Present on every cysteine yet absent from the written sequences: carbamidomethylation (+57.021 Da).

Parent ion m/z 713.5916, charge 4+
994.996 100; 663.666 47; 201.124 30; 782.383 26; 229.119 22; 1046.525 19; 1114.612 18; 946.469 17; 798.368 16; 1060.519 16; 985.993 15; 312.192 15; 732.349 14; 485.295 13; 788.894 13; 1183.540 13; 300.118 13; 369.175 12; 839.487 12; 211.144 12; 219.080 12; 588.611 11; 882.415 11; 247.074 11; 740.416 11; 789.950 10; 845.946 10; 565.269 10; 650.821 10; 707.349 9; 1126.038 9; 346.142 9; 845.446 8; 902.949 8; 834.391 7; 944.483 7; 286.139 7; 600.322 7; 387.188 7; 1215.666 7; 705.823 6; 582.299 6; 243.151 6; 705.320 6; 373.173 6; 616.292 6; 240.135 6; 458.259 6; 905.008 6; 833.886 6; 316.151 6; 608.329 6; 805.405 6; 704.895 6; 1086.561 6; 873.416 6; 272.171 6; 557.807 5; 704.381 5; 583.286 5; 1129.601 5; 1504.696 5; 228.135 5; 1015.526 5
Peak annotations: a2 at 201.124 | int(DM-CO) at 219.080 | b2 at 229.119 | y4^2 at 243.151 | int(DM) at 247.074 | y2 at 272.171 | b3 at 286.139 | int(PSD) at 300.118 | int(TVD) at 316.151 | int(VDM) at 346.142 | b4-H2O at 369.175 | int(GTVD) at 373.173 | b4 at 387.188 | y4 at 485.295 | y10^2 at 582.299 | y5 at 600.322 | y11^2 at 650.821 | y17^3 at 663.666 | y18^3 at 707.349 | y12^2 at 732.349 | y13^2 at 788.894 | y14^2 at 845.446 | y14^2 M+1 at 845.946 | y15^2 at 902.949 | y16^2 at 946.469 | y17-H2O^2 at 985.993 | y17^2 at 994.996 | y18^2 at 1060.519 | y19^2 at 1126.038 | y20^2 at 1183.540
Call: VEGTVDMMPSDILYHTYLGEDGRPR
Posterior probability: 99%
Modified residues: none
Chemical formula: C123H191N33O41S2
Theoretical neutral mass: 2850.3317 Da
Error: +2.0 ppm
Backbone bonds with an ion: 17 of 24
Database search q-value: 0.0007

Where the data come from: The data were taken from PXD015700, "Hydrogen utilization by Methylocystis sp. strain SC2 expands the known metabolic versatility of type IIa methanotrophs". Sample source (organism): Methylocystis hydrogenophila. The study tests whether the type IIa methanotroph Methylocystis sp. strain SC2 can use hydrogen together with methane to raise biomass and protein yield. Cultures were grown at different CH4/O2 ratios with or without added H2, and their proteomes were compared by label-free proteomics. Cell pellets lysed by sonication in 2% sodium deoxycholate with TCEP at 95 °C, alkylated with iodoacetamide, digested with LysC and trypsin, SDC removed with TFA, C18 desalted; label-free LC-MS/MS on Q Exactive. Sample details: strain: SC2; material: cells. Peptides were generated by digestion with trypsin. The data come from Q Exactive.